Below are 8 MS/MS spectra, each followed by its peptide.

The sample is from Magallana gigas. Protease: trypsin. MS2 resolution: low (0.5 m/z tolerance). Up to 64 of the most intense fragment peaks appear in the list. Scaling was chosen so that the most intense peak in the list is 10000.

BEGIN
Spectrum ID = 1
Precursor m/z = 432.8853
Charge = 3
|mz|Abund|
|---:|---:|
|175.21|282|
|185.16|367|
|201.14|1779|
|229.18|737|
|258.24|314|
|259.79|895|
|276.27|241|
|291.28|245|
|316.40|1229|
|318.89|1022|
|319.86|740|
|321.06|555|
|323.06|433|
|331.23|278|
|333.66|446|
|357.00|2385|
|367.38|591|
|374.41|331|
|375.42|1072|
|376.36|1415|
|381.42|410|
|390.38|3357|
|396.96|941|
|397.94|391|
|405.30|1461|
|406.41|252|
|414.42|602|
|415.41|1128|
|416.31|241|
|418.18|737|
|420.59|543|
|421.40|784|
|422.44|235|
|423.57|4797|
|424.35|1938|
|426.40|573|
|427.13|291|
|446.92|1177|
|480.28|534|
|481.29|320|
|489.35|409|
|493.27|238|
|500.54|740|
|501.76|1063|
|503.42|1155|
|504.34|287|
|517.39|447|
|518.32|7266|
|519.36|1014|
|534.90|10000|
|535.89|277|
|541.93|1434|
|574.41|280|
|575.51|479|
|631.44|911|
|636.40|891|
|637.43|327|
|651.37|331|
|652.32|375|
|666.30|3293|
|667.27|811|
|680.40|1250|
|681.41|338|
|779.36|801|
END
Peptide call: KDGSDYILNGSK
Confidence: 0.95
Runners-up: nothing close
Precursor neutral mass: 1295.634 Da
Ions assigned:
  291.28 y3
  405.30 y4
  518.32 y5
  259.79 y5^2
  631.44 y6
  316.40 y6^2
  666.30 b6
  333.66 b6^2
  779.36 b7
  390.38 b7^2
  446.92 b8^2
  406.41 y4+i
  519.36 y5+i
  667.27 b6+i

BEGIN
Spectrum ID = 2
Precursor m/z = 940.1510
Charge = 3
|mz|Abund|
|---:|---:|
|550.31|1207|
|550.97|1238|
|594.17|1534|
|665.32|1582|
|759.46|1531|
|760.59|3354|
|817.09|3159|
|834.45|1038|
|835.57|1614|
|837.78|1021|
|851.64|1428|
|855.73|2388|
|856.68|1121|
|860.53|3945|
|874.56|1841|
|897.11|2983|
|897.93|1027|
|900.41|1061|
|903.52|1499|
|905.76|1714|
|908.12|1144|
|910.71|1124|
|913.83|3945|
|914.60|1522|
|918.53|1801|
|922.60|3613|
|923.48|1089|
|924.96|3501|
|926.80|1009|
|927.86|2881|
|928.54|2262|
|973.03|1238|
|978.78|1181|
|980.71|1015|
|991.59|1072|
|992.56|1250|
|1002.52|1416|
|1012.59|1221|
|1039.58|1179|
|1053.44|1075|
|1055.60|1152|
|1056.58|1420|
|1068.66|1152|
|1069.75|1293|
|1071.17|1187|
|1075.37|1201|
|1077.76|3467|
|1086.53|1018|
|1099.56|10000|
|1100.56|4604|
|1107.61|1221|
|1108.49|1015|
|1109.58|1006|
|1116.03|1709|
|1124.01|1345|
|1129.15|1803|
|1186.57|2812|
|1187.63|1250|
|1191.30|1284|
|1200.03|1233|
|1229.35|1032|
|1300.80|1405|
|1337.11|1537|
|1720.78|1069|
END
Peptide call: SFNDSNPTSPLLFVLSPGADPMSALLK
Confidence: 0.90
Runners-up: nothing close
From protein: Dynein axonemal heavy chain 12 (A0A8W8L293)
Protein's organism: Magallana gigas
Precursor neutral mass: 2817.431 Da
Ions assigned:
  759.46 y7
  874.56 y8
  1002.52 y10
  1099.56 y11
  550.31 y11^2
  1186.57 y12
  978.78 y19^2
  1077.76 y21^2
  665.32 b6
  760.59 b14^2
  817.09 b15^2
  860.53 b16^2
  973.03 b19^2
  1337.11 b26^2
  851.64 b16-18^2
  928.54 y9-17 or b18-18^2
  1100.56 y11+i
  1187.63 y12+i

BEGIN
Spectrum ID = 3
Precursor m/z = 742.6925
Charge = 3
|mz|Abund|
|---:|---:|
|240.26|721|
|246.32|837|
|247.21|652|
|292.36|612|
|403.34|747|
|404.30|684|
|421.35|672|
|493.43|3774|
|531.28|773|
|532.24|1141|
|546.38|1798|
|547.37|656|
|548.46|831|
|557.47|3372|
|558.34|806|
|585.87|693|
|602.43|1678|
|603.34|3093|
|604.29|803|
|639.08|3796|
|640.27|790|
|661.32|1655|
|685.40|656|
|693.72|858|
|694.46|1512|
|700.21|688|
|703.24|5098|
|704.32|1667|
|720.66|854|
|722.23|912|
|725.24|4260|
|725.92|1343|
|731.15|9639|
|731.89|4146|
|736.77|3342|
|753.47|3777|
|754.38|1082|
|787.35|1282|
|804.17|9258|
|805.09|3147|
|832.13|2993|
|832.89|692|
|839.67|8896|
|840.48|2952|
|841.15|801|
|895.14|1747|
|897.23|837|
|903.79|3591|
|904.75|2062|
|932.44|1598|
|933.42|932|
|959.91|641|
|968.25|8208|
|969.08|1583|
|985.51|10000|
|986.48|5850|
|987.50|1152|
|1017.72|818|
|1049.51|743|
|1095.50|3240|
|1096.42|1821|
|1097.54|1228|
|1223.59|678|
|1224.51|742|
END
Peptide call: QYEQATTQYKPNIDELER
Confidence: 0.99
Runners-up: nothing close
From protein: Alpha-actinin, sarcomeric (CGI_10003110, K1RH58)
Protein's organism: Magallana gigas
Precursor neutral mass: 2225.056 Da
Ions assigned:
  546.38 y4
  661.32 y5
  985.51 y8
  493.43 y8^2
  639.08 y10^2
  753.47 y12^2
  804.17 y13^2
  839.67 y14^2
  903.79 y15^2
  968.25 y16^2
  1049.51 y17^2
  700.21 y17^3
  292.36 b2
  421.35 b3
  841.15 b14^2
  531.28 b4-18
  532.24 b4-17
  932.44 b8-18
  1223.59 b10-18
  1224.51 b10-17
  832.13 b14-18^2
  1017.72 b17-18^2
  548.46 b9-18^2 or y9-18^2
  557.47 y9^2 or b9^2
  703.24 y11^2 or b6-18
  736.77 p-18^3
  547.37 y4+i
  986.48 y8+i

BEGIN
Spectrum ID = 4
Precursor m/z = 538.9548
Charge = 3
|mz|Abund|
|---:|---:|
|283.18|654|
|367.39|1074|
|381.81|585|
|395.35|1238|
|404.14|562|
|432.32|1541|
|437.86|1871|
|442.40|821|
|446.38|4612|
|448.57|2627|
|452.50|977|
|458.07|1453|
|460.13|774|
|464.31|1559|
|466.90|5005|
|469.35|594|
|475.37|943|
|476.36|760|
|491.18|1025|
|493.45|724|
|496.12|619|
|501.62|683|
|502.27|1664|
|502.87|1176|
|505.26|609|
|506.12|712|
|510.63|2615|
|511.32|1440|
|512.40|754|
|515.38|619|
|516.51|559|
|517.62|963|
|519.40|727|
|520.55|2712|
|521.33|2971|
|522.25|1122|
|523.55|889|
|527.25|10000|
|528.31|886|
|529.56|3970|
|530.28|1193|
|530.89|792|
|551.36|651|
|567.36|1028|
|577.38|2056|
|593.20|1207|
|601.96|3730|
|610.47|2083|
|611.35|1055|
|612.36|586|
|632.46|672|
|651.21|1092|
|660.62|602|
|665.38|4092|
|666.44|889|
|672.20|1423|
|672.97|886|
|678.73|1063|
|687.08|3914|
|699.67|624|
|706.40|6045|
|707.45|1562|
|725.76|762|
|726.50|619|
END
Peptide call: ELGIRNPEELSVMK
Confidence: 0.99
Runners-up: nothing close
From protein: Fermitin family-like protein 2 (CGI_10011808, K1QAR9)
Protein's organism: Magallana gigas
Precursor neutral mass: 1613.843 Da
Ions assigned:
  464.31 y4
  577.38 y5
  706.40 y6
  466.90 y8^2
  601.96 y10^2
  687.08 y12^2
  395.35 b4-18
  551.36 b5-18
  665.38 b6-18
  666.44 b6-18+i
  707.45 y6+i

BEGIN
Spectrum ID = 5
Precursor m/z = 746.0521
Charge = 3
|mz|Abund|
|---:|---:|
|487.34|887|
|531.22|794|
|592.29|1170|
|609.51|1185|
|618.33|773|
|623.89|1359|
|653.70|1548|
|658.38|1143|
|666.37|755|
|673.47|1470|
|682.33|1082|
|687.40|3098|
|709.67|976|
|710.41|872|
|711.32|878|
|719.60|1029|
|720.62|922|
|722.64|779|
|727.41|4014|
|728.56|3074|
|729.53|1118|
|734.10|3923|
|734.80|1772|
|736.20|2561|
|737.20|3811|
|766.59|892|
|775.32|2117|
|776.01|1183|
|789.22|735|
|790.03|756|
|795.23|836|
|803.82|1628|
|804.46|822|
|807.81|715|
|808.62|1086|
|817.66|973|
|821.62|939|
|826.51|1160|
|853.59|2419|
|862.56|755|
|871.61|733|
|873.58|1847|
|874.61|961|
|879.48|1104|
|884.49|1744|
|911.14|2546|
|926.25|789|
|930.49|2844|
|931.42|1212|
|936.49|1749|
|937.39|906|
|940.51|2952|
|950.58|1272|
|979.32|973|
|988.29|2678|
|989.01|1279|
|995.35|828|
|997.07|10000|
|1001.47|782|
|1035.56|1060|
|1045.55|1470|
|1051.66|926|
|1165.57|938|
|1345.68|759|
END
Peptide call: M(ox)LPEVNHIVSVAGWGVDPATK
Confidence: 0.99
Runners-up: nothing close
Precursor neutral mass: 2235.134 Da
Ions assigned:
  531.22 y5
  687.40 y7
  873.58 y8
  930.49 y9
  1001.47 y10
  989.01 y19^2
  487.34 b4
  950.58 b8
  618.33 b11^2
  775.32 b14^2
  803.82 b15^2
  853.59 b16^2
  911.14 b17^2
  995.35 b19^2
  609.51 b11-18^2
  1345.68 b13-18
  673.47 b13-18^2
  766.59 b14-18^2
  682.33 b6-18 or b13^2
  1045.55 b20^2 or y20^2
  874.61 y8+i
  931.42 y9+i

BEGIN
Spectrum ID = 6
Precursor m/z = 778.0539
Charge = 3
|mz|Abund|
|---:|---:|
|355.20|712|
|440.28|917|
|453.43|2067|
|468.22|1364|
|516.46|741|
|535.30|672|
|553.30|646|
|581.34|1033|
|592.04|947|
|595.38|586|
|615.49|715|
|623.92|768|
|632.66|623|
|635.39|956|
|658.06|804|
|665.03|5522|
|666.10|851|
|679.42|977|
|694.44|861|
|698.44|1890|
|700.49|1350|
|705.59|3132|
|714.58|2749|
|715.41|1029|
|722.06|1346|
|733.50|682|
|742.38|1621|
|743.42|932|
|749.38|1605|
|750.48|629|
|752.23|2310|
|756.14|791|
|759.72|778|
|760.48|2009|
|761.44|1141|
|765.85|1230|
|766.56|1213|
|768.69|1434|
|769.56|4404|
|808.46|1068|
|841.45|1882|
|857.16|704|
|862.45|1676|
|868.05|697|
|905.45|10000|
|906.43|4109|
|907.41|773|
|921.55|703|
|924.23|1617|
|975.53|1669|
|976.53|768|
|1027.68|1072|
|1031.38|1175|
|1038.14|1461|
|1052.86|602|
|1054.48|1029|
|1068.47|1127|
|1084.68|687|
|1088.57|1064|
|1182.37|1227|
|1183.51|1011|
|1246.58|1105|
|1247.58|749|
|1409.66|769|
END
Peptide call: EQDIIVHTLSQYPEMNSSIK
Confidence: 0.90
Runners-up: nothing close
Precursor neutral mass: 2331.140 Da
Ions assigned:
  679.42 y6
  808.46 y7
  905.45 y8
  453.43 y8^2
  1068.47 y9
  749.38 y13^2
  924.23 y16^2
  1038.14 y18^2
  698.44 b6
  714.58 b12^2
  355.20 b3-18
  468.22 b4-18
  581.34 b5-18
  1246.58 b11-18
  623.92 b11-18^2
  1409.66 b12-18
  705.59 b12-18^2
  1084.68 b19-18^2
  906.43 y8+i

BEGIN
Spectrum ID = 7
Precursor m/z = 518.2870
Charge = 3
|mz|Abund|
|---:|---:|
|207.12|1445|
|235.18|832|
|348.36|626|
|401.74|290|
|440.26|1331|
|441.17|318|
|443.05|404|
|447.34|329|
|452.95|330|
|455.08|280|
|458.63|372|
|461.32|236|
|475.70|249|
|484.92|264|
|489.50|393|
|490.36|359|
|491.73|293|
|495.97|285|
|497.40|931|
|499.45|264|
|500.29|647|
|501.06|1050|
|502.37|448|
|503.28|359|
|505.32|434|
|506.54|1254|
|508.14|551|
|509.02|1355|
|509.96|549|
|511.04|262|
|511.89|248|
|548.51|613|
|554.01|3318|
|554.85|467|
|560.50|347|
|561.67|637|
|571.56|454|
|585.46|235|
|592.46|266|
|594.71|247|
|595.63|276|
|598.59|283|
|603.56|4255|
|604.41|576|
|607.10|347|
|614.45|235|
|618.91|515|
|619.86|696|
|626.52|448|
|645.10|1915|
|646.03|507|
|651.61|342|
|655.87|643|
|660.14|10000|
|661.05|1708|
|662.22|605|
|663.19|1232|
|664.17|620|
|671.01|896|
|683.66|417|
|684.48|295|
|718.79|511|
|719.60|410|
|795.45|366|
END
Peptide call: SFLVLDGKEFNKR
Confidence: 0.85
Runners-up: nothing close
Precursor neutral mass: 1551.839 Da
Ions assigned:
  497.40 y8^2
  554.01 y9^2
  603.56 y10^2
  660.14 y11^2
  235.18 b2
  447.34 b4
  207.12 a2

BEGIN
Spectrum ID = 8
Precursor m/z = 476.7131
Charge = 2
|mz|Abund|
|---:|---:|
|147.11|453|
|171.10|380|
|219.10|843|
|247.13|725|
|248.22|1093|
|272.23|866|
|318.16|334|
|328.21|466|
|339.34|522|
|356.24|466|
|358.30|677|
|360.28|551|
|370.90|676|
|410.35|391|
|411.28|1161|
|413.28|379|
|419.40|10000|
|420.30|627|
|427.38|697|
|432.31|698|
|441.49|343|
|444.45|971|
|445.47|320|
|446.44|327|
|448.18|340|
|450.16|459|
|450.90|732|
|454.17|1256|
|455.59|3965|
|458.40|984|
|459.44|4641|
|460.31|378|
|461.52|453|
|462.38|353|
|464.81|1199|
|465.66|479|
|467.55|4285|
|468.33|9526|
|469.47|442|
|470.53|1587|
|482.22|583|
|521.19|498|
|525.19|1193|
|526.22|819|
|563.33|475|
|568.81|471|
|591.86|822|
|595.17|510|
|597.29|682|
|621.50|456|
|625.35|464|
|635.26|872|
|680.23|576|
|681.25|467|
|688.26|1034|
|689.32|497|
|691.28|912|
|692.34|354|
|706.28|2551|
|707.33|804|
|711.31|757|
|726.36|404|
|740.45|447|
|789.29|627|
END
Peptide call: DMANYPNK
Confidence: 0.99
Runners-up: nothing close
Precursor neutral mass: 951.412 Da
Ions assigned:
  147.11 y1
  358.30 y3
  521.19 y4
  635.26 y5
  706.28 y6
  419.40 y7^2
  247.13 b2
  595.17 b5
  789.29 b7-17
  219.10 a2
  467.55 p-18^2
  707.33 y6+i